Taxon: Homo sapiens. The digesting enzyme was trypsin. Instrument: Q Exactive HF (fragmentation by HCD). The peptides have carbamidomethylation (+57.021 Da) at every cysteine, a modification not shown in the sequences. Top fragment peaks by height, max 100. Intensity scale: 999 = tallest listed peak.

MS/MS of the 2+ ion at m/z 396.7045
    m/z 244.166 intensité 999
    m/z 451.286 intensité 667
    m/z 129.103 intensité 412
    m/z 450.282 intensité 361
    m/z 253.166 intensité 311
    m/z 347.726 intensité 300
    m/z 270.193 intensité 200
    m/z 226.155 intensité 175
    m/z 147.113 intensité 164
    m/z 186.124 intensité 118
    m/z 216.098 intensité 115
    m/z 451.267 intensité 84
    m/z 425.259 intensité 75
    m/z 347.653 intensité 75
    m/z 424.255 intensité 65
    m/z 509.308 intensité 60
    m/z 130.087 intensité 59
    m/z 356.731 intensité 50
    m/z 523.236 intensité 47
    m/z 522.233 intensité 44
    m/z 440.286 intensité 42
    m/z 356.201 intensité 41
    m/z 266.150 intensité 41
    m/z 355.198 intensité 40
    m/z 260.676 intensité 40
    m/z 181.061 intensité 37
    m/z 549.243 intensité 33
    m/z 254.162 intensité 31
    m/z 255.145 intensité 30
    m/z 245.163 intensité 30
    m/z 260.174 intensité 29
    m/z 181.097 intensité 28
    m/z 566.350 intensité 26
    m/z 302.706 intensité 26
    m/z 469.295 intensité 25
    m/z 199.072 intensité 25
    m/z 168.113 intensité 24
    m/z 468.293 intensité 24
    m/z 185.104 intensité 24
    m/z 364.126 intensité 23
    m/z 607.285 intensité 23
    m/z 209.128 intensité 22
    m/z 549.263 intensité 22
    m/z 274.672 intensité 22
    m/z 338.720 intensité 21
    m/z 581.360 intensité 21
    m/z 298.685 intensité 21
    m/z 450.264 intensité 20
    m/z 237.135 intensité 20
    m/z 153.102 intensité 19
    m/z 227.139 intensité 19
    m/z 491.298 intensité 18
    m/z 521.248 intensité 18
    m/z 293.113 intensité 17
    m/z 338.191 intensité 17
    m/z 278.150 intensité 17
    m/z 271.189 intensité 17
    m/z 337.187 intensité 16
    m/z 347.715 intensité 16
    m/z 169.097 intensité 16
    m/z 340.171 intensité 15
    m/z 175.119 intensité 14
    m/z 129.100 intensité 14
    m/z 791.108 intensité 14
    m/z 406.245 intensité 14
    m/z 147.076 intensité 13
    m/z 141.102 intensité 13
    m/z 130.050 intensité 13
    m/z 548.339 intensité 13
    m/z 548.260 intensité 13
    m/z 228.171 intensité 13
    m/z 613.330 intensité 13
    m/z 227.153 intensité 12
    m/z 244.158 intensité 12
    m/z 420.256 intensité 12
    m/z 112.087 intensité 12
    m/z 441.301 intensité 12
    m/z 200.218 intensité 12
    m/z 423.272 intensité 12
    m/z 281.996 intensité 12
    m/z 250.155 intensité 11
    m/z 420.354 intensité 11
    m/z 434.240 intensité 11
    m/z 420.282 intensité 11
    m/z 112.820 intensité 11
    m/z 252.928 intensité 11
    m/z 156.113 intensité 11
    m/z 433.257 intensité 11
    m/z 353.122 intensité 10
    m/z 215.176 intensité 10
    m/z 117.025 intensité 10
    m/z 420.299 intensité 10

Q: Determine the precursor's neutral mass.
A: Mass (neutral) 791.394 Da, computed as (m/z − 1.00728) × 2.

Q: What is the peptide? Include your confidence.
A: GKS(ph)PVPK
Certainty: highly likely, 95%

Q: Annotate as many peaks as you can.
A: y2 at 244.166; y1-H2O at 129.103; y2-H2O at 226.155; y1 at 147.113; b2 at 186.124; b5-H3PO4 at 451.267; y5-H3PO4 at 509.308; y1-NH3 at 130.087; y4 at 440.286; b5 at 549.243; b3-H3PO4 at 255.145; b2-H2O at 168.113; S(ph)PV internal at 364.126; y5 at 607.285; y2-NH3 at 227.139; a5 at 521.248; precursor-H3PO4++ at 347.715; b2-NH3 at 169.097; b3 at 353.122